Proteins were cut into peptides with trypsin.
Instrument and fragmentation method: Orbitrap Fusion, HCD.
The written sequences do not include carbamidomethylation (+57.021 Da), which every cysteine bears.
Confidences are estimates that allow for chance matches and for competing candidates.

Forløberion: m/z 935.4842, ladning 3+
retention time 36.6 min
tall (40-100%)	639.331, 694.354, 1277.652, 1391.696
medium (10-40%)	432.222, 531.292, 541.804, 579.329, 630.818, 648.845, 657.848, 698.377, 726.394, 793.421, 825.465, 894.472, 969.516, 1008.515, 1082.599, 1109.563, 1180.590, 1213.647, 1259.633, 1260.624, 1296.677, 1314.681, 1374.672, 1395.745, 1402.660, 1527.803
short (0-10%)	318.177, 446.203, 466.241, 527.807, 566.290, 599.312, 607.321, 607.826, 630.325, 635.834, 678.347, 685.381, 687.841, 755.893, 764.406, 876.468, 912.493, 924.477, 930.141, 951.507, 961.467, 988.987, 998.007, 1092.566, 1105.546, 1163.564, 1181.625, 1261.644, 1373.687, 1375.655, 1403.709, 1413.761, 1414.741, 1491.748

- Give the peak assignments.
  318.18: y3 +NGK
432.22: y4 +N
531.29: y5 +V
694.35: y6 +Y
793.42: y7 +V
894.47: y8 +T
1008.52: y9 +N
1109.56: y10 +T
1180.59: y11 +A
1277.65: y12 +P
639.33: y12 2+
1391.70: y13 +N
466.24: b4
579.33: b5 +L
726.39: b6 +F
825.47: b7 +V
912.49: b8 +S
969.52: b9 +G
1082.60: b10 +L
541.80: b10 2+
1213.65: b11 +M
607.32: b11 2+
1314.68: b12 +T
657.85: b12 2+
1413.76: b13 +V
1527.80: b14 +N
764.41: b14 2+
876.47: y8-H2O
1163.56: y11-NH3
1259.63: y12-H2O
1260.62: y12-NH3
630.33: y12-H2O 2+
630.82: y12-NH3 2+
1373.69: y13-H2O
1374.67: y13-NH3
687.84: y13-NH3 2+
951.51: b9-H2O
1296.68: b12-H2O
648.85: b12-H2O 2+
1395.75: b13-H2O
698.38: b13-H2O 2+
755.89: b14-NH3 2+
998.01: b19-NH3 2+
607.83: b11 2+ iso1

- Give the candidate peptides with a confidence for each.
  * VTHQLFVSGLMTVNPATNTVYVNNGK (confident)

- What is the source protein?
  YncE family protein (FEAC_11740, A0A0D8FUT1), residues 263 to 288.